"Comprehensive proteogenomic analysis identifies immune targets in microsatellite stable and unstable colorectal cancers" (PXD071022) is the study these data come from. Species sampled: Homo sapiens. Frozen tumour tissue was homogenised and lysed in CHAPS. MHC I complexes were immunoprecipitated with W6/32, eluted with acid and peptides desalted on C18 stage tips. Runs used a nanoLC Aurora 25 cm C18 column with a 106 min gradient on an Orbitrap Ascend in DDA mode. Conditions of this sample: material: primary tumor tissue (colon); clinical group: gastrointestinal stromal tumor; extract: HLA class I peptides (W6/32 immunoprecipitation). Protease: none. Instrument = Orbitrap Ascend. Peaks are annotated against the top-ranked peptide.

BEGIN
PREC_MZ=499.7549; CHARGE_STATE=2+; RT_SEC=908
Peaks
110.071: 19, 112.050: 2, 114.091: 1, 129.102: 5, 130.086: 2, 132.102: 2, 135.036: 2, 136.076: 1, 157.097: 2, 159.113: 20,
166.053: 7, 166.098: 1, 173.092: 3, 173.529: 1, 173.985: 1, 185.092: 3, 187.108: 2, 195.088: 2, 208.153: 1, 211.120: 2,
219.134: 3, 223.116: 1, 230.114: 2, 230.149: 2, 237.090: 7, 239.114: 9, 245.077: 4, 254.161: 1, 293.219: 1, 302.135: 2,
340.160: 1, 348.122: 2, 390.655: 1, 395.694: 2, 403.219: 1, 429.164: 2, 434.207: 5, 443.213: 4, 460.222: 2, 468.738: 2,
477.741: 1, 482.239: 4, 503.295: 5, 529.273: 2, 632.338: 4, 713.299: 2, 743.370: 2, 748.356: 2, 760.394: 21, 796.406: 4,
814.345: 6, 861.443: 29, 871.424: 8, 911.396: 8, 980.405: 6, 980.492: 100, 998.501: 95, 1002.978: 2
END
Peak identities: 110.071 (H immonium); 114.091 (y1-H2O); 132.102 (y1); 211.120 (a2); 219.134 (y2); 239.114 (b2); 434.207 (b8++); 503.295 (y5); 632.338 (y6); 743.370 (y7-NH3); 760.394 (y7); 861.443 (y8); 998.501 (prec)
Putative IDs:
  HTQEAGRSL | 0.99
Modified residues: none; Calculated monoisotopic mass: 997.4941 Da; Matched intensity: 45%; Bonds covered: 6 of 8; Source protein: Supervillin (SVIL, O95425); Organism: Homo sapiens; Precursor neutral mass: 997.495 Da; Stretches of unproven order: A5-R7